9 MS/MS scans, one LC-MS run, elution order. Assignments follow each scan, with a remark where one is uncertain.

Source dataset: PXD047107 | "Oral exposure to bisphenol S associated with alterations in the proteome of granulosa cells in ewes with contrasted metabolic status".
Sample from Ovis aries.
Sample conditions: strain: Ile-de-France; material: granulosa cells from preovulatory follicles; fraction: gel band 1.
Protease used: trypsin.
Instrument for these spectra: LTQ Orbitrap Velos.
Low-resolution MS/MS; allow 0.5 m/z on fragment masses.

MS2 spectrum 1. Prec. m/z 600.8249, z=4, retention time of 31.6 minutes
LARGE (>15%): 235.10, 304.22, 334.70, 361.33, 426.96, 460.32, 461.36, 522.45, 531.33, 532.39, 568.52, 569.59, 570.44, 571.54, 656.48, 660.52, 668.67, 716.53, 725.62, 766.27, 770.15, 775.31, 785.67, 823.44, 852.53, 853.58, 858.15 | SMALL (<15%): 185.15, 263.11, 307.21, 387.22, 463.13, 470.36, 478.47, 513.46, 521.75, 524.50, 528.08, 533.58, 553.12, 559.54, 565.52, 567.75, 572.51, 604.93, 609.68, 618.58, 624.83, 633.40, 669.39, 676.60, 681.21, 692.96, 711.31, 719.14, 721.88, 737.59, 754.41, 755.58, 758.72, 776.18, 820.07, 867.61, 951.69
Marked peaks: 307.21: b3-H2O, 361.33: y3, 426.96: y8²⁺, 460.32: y4, 461.36: y4 13C, 531.33: y5, 532.39: y5 13C, 568.52: y11²⁺, 633.40: b11²⁺, 716.53: b13-H2O²⁺, 725.62: b13²⁺, 755.58: y7, 775.31: b14²⁺, 823.44: b15²⁺, 852.53: y8, 853.58: y8 13C, 951.69: y9
Sequence: KPVTE[Methyl]AQSC[Carbamidomethyl]HLAIVPSHAVVSR (confidence 0.55); or K[Methyl]PVTEAQSC[Carbamidomethyl]HLAIVPSHAVVSR (confidence 0.20)

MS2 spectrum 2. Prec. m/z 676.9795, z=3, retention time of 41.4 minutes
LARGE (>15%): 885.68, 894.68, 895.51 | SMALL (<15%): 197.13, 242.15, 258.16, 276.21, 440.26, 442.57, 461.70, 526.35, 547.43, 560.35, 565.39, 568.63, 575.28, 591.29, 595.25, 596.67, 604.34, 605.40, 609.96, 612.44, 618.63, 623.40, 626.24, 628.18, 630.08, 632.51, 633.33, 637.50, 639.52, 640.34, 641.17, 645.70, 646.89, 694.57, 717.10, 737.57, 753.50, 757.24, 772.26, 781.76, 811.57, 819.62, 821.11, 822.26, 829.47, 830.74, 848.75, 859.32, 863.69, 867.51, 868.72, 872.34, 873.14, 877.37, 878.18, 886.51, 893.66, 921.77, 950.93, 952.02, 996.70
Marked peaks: -
Sequence: unknown

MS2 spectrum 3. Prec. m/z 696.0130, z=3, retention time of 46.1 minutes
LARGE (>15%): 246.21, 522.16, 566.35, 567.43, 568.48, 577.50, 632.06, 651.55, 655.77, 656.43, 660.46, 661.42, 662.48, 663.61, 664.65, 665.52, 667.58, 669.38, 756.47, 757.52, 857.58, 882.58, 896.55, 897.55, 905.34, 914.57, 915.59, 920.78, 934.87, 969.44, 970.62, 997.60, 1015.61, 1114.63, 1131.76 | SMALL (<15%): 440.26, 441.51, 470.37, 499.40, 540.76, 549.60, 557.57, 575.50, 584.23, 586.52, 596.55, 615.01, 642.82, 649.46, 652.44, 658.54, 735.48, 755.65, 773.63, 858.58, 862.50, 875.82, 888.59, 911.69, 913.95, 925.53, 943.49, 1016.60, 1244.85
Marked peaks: 246.21: y2, 522.16: y4 or b14³⁺, 577.50: b10-H2O²⁺, 586.52: b10²⁺, 615.01: b11²⁺, 665.52: b12²⁺, 735.48: b6, 756.47: y6, 757.52: y6 13C, 773.63: b14-H2O²⁺, 857.58: y7, 858.58: y7 13C, 882.58: b7, 896.55: y8-H2O, 897.55: y8-H2O 13C, 911.69: b16-H2O²⁺, 914.57: y8, 915.59: y8 13C, 920.78: b16²⁺, 943.49: y16²⁺, 969.44: b8, 1015.61: y9, 1016.60: y9 13C
Sequence: AKYKEDFSTTGTAYFEVK via the M+1 peak (confidence 0.99)
Elemental formula: C96H141N21O31 | Calculated monoisotopic mass: 2084.0102 Da

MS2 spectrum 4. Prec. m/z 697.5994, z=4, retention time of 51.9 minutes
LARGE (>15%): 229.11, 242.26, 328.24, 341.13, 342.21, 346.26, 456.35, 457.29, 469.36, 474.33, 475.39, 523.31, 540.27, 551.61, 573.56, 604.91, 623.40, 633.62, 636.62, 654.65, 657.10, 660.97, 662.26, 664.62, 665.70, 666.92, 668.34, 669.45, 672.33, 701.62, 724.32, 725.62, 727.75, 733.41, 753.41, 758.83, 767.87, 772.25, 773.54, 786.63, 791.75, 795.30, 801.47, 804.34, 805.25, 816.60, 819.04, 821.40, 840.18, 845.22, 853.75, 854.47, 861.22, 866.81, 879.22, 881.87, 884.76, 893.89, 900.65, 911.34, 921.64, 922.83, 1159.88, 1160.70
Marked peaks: -
Sequence: not identified

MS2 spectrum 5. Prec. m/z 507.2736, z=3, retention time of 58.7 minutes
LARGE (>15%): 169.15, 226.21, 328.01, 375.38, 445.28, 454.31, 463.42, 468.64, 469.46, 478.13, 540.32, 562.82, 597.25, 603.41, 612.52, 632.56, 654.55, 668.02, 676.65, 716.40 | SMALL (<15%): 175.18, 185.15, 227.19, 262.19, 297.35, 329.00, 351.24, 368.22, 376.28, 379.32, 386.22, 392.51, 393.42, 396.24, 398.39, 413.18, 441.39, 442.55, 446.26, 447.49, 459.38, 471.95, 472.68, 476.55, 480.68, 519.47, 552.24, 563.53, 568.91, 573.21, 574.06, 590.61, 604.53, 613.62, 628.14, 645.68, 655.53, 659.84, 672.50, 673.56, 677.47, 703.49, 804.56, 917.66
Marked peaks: -
Sequence: none found

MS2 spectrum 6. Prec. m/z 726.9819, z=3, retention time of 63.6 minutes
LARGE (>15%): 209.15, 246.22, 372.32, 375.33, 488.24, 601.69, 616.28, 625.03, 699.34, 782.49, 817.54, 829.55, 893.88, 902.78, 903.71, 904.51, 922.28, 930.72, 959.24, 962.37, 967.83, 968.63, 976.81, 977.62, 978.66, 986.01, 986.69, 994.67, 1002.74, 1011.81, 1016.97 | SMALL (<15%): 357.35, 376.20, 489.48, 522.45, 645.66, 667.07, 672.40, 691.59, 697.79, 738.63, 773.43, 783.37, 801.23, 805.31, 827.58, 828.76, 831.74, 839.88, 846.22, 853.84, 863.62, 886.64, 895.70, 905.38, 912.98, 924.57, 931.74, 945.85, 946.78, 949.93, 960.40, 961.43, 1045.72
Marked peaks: -
Sequence: unassigned

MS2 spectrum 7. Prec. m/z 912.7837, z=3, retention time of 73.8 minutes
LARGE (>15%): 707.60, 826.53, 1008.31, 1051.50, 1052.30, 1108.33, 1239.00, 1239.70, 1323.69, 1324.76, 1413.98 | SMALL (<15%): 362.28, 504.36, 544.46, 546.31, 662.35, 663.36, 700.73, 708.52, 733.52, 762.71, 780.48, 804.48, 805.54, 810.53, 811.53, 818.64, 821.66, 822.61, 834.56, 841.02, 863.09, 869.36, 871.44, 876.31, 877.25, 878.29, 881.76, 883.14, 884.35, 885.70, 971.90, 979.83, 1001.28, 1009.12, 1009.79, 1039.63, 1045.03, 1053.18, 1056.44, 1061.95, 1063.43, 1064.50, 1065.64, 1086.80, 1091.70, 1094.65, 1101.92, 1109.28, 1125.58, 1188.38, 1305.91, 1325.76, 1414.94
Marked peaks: 362.28: b3, 504.36: b4-H2O, 546.31: y9²⁺, 662.35: b11²⁺, 707.60: y12²⁺, 733.52: y6, 762.71: y13-H2O²⁺, 804.48: y7, 805.54: y7 13C, 826.53: y21³⁺, 979.83: y16²⁺, 1008.31: y17²⁺, 1051.50: y18²⁺, 1091.70: y9, 1094.65: b9, 1108.33: y19²⁺, 1188.38: y20²⁺, 1239.00: y21²⁺, 1323.69: b11, 1413.98: y12, 1414.94: y12 13C
Sequence: FITC[Carbamidomethyl]ISGEWTQPPQC[Propionamide]IATDELKK (confidence 0.70)

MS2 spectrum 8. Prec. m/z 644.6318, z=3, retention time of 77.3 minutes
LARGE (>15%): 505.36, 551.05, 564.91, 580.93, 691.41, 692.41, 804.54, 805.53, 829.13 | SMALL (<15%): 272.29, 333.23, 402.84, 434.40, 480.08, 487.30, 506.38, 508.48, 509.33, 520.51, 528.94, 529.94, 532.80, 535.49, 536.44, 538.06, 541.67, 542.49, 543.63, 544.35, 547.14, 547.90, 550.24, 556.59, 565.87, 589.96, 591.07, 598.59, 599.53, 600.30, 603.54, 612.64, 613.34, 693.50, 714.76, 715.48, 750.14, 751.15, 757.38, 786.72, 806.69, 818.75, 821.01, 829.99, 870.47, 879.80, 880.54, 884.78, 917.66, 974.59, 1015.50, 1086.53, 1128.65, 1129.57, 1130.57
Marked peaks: 333.23: y2, 402.84: y6²⁺, 434.40: y3, 487.30: b5, 505.36: y4, 506.38: y4 13C, 544.35: b6, 564.91: b11²⁺, 691.41: y5, 692.41: y5 13C, 804.54: y6, 805.53: y6 13C, 829.13: y14²⁺, 917.66: y7, 974.59: y8, 1015.50: b10, 1128.65: b11, 1129.57: b11 13C
Sequence: SSTPNGYDNGIIWATWK with a sodium ion in place of a proton (+21.982 Da) (unlocalised) (confidence 0.90)

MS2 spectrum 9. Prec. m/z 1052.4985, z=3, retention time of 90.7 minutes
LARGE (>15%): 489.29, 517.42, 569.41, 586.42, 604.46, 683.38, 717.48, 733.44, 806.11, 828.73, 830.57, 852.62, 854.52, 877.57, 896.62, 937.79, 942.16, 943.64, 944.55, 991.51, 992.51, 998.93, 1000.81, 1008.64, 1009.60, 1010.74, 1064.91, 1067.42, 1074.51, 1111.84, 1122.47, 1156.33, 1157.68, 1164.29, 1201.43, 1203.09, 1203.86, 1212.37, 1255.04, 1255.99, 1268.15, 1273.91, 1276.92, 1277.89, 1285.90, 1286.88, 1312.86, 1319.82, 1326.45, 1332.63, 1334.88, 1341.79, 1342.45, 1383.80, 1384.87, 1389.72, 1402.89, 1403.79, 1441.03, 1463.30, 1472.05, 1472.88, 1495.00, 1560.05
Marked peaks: 489.29: y4, 586.42: b5, 604.46: y5, 717.48: y6, 733.44: b6, 830.57: y7, 877.57: b14²⁺, 942.16: b15²⁺, 943.64: y8, 944.55: y8 13C, 998.93: b16²⁺, 1000.81: y17²⁺, 1009.60: b8, 1212.37: y20²⁺, 1276.92: b21²⁺, 1285.90: y21²⁺, 1402.89: y12, 1403.79: y12 13C, 1472.05: y24²⁺
Sequence: NVDKEFYLFPTVFDENESLLLDDNIK plus a calcium ion in place of two protons (+37.947 Da), site not determined (confidence 0.90)